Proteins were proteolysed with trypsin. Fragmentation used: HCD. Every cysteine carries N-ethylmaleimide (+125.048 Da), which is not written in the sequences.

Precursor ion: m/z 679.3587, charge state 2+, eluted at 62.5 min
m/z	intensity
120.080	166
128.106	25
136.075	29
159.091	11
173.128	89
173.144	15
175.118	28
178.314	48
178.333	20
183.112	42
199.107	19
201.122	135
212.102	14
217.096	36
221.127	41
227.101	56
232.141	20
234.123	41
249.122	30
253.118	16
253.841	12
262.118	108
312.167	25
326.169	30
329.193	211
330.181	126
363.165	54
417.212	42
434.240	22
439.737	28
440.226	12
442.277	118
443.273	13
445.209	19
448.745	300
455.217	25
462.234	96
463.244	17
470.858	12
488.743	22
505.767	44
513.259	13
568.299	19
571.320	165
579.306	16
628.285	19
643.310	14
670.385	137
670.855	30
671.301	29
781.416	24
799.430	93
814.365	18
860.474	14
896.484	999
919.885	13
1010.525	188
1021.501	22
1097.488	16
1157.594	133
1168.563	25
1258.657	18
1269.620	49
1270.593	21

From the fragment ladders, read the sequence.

The precursor m/z of 679.3587 at charge 2+ translates to a neutral mass of 1356.703 Da.

Take water plus a proton (19.018) as the start and read the y series from the C-terminus:
y1 175.118: +156.100 = R
y2 232.141: +57.023 = G
y3 329.193: +97.052 = P
y4 442.277: +113.084 = L/I
y5 571.320: +129.043 = E
y6 670.385: +99.065 = V
y7 799.430: +129.045 = E
y8 896.484: +97.054 = P
y9 1010.525: +114.041 = N
y10 1157.594: +147.069 = F
Difference between MH+ and the last y ion: 200.12 = a mass that would fit L/I + S, or T + V

Series: b; read from: N-terminus; start: a proton (1.007):
b2 201.122: +200.115 = a mass that would fit L/I + S, or T + V
b4 462.234: +261.112 = a mass that would fit F + N

The steps fix (200.115 Da)FNPEVELPGR, where a mass stands for residues that they leave open. Any L could be I.

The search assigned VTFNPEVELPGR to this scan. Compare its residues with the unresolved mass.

VT accounts for the 200.115 gap (calc. 200.116).
Whole peptide: calculated 1356.704 Da, measured 1356.703.

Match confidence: 99%
Fragment matches: 120.080 immonium F, 173.128 a2, 175.118 y1, 183.112 b2-H2O, 199.107 int PE-CO, 201.122 b2, 212.102 int NP, 221.127 int TF-CO, 227.101 int PE, 232.141 y2, 234.123 int FN-CO, 249.122 int TF, 262.118 int FN, 312.167 y3-NH3, 326.169 int PEV, 329.193 y3, 330.181 b3-H2O, 363.165 int TFN, 434.240 a4, 439.737 y8-H2O++, 442.277 y4, 445.209 b4-NH3, 448.745 y8++, 455.217 int PEVE, 462.234 b4, 505.767 y9++, 568.299 int PEVEL, 571.320 y5, 579.306 y10++, 670.385 y6, 671.301 b6-NH3, 781.416 y7-H2O, 799.430 y7, 896.484 y8, 1010.525 y9, 1157.594 y10